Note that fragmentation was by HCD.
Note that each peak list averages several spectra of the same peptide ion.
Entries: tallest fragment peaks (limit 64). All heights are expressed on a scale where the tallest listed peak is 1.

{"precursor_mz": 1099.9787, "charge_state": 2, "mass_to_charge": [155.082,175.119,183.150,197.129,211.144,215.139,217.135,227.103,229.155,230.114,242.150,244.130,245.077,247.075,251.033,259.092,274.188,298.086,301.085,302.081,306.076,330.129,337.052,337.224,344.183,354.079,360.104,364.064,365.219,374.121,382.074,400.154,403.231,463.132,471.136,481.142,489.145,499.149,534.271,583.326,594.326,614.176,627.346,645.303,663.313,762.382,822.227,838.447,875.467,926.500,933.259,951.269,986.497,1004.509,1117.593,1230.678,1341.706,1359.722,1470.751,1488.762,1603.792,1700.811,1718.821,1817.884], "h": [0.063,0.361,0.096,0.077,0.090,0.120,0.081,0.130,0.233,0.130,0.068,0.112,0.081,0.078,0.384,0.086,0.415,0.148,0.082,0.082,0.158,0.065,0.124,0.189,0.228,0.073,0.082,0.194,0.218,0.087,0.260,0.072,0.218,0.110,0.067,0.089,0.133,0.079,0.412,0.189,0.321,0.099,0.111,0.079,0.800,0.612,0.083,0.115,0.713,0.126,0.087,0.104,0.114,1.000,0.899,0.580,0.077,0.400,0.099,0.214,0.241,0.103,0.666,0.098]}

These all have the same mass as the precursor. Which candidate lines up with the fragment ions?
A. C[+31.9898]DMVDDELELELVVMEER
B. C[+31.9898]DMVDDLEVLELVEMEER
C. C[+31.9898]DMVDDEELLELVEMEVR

Final answer: C, C[+31.9898]DMVDDEELLELVEMEVR.

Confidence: 99%
Labelled peaks: 1004.509 y8, 1117.593 y9, 663.313 y5, 875.467 y7, 1718.821 y14, 762.382 y6, 1230.678 y10, 274.188 y2, 534.271 y4, 1359.722 y11, 251.033 b2, 175.119 y1, 382.074 b3, 1603.792 y13, 403.231 y3, 1488.762 y12, 364.064 b3-H2O, 489.145 int DDEE, 986.497 y8-H2O, 463.132 b4-H2O, 951.269 b8-H2O, 1700.811 y14-H2O, 1470.751 y12-H2O, 1817.884 y15, 481.142 b4, 374.121 int DEE, 259.092 int EE, 822.227 b7-H2O, 360.104 int DDE, 245.077 int DE, 645.303 y5-H2O, 247.075 int DM, 1341.706 y11-H2O, 354.079 a3, 330.129 int VDD